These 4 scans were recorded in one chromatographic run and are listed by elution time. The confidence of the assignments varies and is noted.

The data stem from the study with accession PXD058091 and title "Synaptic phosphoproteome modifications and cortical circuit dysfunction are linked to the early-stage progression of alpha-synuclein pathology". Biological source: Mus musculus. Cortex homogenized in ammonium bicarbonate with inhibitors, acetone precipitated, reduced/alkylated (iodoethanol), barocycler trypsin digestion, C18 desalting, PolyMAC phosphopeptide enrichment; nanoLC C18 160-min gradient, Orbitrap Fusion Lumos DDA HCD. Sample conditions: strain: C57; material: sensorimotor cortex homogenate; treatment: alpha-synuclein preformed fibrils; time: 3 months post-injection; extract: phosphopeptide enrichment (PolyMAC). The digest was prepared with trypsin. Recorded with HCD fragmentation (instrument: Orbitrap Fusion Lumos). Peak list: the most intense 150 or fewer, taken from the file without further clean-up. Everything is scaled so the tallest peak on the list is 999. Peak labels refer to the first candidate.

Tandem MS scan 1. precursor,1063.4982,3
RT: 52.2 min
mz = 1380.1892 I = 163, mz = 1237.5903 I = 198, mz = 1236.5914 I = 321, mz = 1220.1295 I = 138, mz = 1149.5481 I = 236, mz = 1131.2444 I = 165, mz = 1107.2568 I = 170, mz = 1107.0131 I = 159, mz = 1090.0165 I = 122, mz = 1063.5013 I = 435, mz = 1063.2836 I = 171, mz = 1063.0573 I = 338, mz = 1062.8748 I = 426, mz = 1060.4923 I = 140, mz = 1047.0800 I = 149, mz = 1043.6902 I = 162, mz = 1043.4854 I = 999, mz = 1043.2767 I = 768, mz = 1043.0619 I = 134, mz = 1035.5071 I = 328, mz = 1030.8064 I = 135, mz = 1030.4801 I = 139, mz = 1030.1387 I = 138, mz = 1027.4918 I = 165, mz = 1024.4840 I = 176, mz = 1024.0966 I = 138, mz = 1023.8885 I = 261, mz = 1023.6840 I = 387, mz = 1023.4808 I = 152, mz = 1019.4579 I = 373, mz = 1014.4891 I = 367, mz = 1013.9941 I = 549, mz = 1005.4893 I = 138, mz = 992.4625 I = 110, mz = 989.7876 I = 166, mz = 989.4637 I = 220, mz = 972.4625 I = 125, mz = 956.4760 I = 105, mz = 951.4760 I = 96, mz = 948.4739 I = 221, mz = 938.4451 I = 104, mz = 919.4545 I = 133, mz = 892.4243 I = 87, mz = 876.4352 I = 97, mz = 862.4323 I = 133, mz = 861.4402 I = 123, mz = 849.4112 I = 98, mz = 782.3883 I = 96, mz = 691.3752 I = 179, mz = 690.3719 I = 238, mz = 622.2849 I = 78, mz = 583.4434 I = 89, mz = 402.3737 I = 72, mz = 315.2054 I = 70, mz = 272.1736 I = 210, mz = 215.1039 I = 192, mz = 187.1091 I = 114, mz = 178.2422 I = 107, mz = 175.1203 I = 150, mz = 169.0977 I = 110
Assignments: y1+ = 175.1203, y2+ = 272.1736, y9+ = 861.4402, y10+ = 948.4739, y11+ = 1035.5071, y12+ = 1149.5481, y13+ = 1236.5914, b2+ = 215.1039, a2+ = 187.1091, y13+ iso1 = 1237.5903
Potential peptides: {"DVVGS[+79.9663]GTELQREGSIETLSNSSGSTSGSIPR as its M+1 isotope": "30%", "DVVGSGTELQREGS[+79.9663]IETLSNSSGSTSGSIPR as its M+1 isotope": "20%", "DVVGS[+79.9663]GTELQ[+0.9840]REGSIETLSNSSGSTSGSIPR": "15%", "DVVGSGT[+79.9663]ELQREGSIETLSNSSGSTSGSIPR as its M+1 isotope": "15%", "anything else": "20%"}

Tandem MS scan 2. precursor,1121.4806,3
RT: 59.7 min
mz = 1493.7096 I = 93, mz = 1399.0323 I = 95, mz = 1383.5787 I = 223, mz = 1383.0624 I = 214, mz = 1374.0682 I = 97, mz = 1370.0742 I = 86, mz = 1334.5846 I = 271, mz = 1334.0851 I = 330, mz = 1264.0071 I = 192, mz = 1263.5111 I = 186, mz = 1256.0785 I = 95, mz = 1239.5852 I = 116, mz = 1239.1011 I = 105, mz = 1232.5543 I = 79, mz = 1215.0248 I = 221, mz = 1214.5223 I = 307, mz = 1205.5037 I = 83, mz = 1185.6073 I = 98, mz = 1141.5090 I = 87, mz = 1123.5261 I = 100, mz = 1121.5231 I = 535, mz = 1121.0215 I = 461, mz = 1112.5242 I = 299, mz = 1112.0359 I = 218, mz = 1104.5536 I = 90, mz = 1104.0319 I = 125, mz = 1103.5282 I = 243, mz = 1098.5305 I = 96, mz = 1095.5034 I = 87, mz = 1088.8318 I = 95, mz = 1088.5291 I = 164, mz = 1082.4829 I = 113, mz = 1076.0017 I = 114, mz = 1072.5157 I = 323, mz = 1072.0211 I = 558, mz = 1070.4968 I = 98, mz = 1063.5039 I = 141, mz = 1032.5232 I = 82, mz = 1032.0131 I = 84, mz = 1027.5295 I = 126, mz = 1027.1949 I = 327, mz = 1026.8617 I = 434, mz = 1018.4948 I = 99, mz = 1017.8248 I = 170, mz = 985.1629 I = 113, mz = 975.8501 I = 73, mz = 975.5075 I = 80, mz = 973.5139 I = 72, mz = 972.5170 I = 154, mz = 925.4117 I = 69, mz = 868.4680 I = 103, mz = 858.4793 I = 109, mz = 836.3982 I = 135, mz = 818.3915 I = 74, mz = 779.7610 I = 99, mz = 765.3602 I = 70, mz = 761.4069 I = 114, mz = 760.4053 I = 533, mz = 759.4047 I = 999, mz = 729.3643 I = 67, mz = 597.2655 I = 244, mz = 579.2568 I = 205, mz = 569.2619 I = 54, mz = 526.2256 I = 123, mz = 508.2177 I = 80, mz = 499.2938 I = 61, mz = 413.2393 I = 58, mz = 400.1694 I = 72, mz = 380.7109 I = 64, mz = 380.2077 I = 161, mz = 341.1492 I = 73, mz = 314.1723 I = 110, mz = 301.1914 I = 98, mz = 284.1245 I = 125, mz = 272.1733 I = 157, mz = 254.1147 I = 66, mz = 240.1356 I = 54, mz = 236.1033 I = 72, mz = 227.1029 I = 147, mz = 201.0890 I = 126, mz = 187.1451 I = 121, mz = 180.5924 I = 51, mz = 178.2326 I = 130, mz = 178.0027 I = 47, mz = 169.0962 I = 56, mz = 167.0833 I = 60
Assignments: y3+ = 301.1914, y24++ = 1263.5111, y27++ = 1383.0624, b4+ = 341.1492, b7+ = 526.2256, b8+ = 597.2655, b10+ = 765.3602, b11+ = 836.3982, y24-H3PO4++ = 1214.5223, y27-H3PO4++ = 1334.0851, y27-H2O++ = 1374.0682, b7-H2O+ = 508.2177, b8-H2O+ = 579.2568, b11-H2O+ = 818.3915, int(AAP) = 240.1356, int(GPE) = 284.1245, int(AAPC[+57.0215]) = 400.1694, y24-H3PO4++ iso1 = 1215.0248, y24++ iso1 = 1264.0071, y27-H3PO4++ iso1 = 1334.5846
Potential peptides: {"GGPEGGAAPAAPC[+57.0215]AAGSGPADTEMEEVFDHGS[+79.9663]PGK as its M+1 isotope": "55%", "anything else": "45%"}

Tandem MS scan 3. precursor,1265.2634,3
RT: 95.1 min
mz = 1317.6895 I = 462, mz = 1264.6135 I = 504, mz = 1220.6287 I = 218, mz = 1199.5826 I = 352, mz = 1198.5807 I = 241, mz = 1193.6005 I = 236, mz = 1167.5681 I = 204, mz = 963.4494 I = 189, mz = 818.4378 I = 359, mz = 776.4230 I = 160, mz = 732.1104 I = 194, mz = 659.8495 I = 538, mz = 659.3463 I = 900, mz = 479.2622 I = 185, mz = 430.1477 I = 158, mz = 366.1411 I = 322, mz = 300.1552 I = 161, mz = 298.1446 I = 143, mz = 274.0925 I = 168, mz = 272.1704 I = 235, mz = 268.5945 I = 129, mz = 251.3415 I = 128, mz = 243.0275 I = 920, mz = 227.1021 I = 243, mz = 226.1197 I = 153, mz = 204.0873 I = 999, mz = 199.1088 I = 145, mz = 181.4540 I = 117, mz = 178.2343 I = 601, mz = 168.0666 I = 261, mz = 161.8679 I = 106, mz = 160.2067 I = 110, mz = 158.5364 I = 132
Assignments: y4+ = 479.2622, y7+ = 818.4378, y11+ = 1220.6287, y12+ = 1317.6895, y12++ = 659.3463, b3+ = 300.1552, y12++ iso1 = 659.8495
Potential peptides: {"IADFGFSNEFTLGSKLDTFC[+57.0215]GS[+79.9663]PPYAAPELFQGK as its M+2 isotope": "30%", "IADFGFSNEFTLGS[+79.9663]KLDTFC[+57.0215]GSPPYAAPELFQGK as its M+2 isotope": "10%", "IADFGFSNEFTLGSKLDT[+79.9663]FC[+57.0215]GSPPYAAPELFQGK as its M+2 isotope": "5%", "IADFGFS[+79.9663]NEFTLGSKLDTFC[+57.0215]GSPPYAAPELFQGK as its M+2 isotope": "5%", "anything else": "50%"}
Too few site-determining ions to place the modification firmly.

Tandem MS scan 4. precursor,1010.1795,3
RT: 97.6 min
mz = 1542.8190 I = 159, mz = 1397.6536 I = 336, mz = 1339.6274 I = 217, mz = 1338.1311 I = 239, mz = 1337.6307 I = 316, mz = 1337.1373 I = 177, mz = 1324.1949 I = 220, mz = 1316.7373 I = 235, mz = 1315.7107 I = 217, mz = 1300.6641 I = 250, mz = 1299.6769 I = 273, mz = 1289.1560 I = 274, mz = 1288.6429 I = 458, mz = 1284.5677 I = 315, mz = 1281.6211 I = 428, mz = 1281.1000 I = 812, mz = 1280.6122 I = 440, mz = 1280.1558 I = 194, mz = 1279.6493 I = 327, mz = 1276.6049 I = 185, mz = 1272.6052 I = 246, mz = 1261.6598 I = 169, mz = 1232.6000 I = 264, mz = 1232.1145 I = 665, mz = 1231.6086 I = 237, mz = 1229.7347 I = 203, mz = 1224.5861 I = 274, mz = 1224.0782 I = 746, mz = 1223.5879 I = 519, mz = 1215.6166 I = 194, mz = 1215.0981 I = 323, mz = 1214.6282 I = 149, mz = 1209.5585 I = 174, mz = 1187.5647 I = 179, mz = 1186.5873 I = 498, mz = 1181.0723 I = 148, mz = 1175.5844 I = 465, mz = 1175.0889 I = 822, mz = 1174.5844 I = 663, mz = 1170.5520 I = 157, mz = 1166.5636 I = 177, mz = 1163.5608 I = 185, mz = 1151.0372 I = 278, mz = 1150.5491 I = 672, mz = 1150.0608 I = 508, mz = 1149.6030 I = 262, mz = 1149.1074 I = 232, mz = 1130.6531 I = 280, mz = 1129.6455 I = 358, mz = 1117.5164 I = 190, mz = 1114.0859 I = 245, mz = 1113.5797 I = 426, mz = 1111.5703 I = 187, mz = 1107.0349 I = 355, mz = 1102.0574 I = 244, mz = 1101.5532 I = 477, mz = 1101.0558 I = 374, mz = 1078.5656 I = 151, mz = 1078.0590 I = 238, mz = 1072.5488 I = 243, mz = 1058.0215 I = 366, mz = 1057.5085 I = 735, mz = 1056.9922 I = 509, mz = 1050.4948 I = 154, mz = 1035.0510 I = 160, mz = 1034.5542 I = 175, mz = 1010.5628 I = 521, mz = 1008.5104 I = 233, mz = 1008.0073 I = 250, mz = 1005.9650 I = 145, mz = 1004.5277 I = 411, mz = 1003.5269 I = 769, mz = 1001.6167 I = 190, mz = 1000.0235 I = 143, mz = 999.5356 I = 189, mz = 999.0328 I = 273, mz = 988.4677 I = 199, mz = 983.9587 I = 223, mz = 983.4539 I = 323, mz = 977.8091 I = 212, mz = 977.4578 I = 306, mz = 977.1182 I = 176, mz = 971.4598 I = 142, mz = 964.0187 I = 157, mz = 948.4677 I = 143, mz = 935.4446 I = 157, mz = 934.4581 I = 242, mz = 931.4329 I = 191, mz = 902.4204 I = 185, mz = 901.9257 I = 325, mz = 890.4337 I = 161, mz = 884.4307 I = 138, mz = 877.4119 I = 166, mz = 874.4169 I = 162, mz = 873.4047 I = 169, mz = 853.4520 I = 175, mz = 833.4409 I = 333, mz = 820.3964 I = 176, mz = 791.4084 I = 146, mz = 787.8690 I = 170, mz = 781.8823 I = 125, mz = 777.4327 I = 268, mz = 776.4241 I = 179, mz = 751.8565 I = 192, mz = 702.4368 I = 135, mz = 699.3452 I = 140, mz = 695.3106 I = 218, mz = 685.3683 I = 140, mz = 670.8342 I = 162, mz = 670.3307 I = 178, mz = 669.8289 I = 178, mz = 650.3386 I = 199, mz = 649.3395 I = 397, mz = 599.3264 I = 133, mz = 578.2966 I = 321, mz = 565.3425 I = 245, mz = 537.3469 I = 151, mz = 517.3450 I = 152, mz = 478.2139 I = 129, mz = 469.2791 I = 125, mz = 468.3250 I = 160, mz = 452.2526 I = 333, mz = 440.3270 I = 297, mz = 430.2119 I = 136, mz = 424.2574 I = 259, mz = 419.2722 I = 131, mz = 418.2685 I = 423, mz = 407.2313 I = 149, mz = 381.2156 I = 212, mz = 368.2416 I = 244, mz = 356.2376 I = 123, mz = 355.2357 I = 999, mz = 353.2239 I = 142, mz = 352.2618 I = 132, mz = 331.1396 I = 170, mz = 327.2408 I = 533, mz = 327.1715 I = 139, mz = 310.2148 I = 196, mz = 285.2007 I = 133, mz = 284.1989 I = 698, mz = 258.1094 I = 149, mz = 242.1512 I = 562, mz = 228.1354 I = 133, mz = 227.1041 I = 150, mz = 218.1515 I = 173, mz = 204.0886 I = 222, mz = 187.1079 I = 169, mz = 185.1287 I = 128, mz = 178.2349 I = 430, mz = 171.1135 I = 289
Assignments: y2+ = 218.1515, y4+ = 418.2685, y5+ = 578.2966, y6+ = 649.3395, y7+ = 777.4327, y9+ = 1003.5269, y11+ = 1284.5677, y12+ = 1397.6536, y14++ = 820.3964, y15++ = 901.9257, y16++ = 983.4539, y17++ = 1056.9922, y19++ = 1150.0608, y20++ = 1223.5879, y21++ = 1280.6122, y22++ = 1337.1373, b2+ = 171.1135, b3+ = 284.1989, b4+ = 355.2357, b5+ = 468.3250, y10-H3PO4+ = 1072.5488, y11-H3PO4+ = 1186.5873, y12-H3PO4+ = 1299.6769, y16-H3PO4++ = 934.4581, y17-H3PO4++ = 1008.0073, y19-H3PO4++ = 1101.0558, y20-H3PO4++ = 1174.5844, y21-H3PO4++ = 1231.6086, b6-NH3+ = 565.3425, b20-H2O++ = 1181.0723, a4+ = 327.2408, a5+ = 440.3270, int(GLA) = 242.1512, b3+ iso1 = 285.2007, b4+ iso1 = 356.2376, y4+ iso1 = 419.2722, y6+ iso1 = 650.3386, y15++ iso1 = 902.4204, y16++ iso1 = 983.9587, y9+ iso1 = 1004.5277, y17-H3PO4++ iso1 = 1008.5104, y19-H3PO4++ iso1 = 1101.5532, y19-H3PO4++ iso2 = 1102.0574, y20-H3PO4++ iso1 = 1175.0889, y20-H3PO4++ iso2 = 1175.5844, y21-H3PO4++ iso1 = 1232.1145, y22++ iso1 = 1337.6307, y22++ iso2 = 1338.1311
Potential peptides: {"LGLALNFSVFYYEILNS[+79.9663]PEKAC[+57.0215]SLAK as its M+1 isotope": "80%", "LGLALN[+0.9840]FSVFYYEILNS[+79.9663]PEKAC[+57.0215]SLAK": "20%"}
The extra dalton could be deamidation or an isotope peak.